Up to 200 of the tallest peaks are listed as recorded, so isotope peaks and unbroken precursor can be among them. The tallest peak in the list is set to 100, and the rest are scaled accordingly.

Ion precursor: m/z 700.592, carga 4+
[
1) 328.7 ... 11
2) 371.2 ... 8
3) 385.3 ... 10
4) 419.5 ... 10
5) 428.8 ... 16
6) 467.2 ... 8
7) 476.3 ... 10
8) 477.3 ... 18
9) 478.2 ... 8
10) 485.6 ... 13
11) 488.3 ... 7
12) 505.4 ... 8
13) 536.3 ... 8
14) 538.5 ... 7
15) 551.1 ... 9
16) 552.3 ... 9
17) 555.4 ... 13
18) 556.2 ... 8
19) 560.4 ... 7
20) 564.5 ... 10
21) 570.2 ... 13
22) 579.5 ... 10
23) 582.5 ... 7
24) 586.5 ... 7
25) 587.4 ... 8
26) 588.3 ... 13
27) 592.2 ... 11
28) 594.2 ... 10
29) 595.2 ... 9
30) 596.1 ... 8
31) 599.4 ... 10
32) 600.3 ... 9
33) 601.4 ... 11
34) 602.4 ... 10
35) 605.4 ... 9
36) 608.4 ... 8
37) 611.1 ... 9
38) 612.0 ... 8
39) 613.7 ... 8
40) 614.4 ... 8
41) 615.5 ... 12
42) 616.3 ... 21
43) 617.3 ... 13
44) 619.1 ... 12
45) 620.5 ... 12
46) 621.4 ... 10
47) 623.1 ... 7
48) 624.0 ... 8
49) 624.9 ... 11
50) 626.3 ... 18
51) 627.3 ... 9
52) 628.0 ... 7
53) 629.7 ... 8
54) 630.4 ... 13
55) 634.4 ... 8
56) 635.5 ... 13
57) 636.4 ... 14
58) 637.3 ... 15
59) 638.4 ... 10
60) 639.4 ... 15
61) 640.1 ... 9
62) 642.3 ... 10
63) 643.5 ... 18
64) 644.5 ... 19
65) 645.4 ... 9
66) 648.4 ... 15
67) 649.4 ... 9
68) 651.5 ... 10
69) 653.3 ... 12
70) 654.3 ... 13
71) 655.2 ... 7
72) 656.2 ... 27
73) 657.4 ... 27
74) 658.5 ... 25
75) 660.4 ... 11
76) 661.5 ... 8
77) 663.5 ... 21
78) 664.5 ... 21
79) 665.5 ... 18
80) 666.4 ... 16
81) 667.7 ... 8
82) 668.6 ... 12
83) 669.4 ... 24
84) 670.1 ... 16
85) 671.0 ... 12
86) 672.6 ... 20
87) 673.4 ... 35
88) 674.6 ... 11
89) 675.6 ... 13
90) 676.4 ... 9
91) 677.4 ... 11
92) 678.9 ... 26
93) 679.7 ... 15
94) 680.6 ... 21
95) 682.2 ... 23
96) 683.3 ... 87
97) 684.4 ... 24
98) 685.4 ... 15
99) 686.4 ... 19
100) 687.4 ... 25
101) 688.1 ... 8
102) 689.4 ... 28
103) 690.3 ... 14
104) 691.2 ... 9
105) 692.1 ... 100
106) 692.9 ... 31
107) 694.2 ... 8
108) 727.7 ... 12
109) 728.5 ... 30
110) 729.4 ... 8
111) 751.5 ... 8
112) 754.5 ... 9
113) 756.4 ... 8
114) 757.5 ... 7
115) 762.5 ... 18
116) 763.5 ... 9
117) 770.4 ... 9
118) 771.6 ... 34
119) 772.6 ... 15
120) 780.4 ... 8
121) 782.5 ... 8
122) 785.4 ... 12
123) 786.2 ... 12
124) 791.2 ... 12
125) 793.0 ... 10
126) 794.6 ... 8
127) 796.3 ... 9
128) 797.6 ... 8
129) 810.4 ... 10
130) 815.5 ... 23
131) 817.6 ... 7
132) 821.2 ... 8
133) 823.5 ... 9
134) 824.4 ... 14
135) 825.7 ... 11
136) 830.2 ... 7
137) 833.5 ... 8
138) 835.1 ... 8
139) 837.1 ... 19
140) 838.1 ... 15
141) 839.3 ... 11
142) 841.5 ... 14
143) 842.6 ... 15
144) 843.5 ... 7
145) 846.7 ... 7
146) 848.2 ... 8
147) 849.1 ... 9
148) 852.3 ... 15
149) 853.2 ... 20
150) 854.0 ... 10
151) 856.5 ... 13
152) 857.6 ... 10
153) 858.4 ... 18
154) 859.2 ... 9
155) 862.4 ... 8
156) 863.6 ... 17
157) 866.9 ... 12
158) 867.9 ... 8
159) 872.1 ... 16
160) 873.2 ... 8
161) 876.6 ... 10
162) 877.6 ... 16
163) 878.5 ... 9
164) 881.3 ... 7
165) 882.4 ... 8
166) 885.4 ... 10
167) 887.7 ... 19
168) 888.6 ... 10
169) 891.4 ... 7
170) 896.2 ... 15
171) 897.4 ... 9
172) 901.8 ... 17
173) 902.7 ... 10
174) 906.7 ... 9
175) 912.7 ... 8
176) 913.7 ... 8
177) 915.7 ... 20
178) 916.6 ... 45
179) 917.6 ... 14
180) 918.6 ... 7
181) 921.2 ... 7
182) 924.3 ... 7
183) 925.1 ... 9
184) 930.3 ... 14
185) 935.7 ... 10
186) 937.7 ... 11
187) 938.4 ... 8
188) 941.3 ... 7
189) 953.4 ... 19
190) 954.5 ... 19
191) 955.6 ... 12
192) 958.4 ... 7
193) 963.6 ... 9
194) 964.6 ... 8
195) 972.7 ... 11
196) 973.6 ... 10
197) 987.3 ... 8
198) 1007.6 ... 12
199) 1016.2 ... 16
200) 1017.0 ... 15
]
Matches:
  PGGSYGHLSIGTMSPSLGFPAQMNHQK (99%)
Molecular formula: C122H187N35O37S2 | Bond coverage: 5 of 26 | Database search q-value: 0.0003 | Precursor neutral mass: 2798.339 Da | Cleavage: one end was not made by the enzyme | Residues the ladder does not order: P1-H7, L8-M13, P15-F19, P20-A21, Q22-K27
Annotated peaks:
ion	m/z
y6	785.4
y8	953.4
y14 2+	771.6
b7	656.2
b14 2+	673.4
y7 or b9	856.5

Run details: The sample: run type: standard; material: synthetic tryptic peptide pool. Fragmentation: CID; instrument: Orbitrap Fusion ETD. Fragments were measured at unit resolution, so match them within 0.5 m/z. The sample consists of synthetic peptides.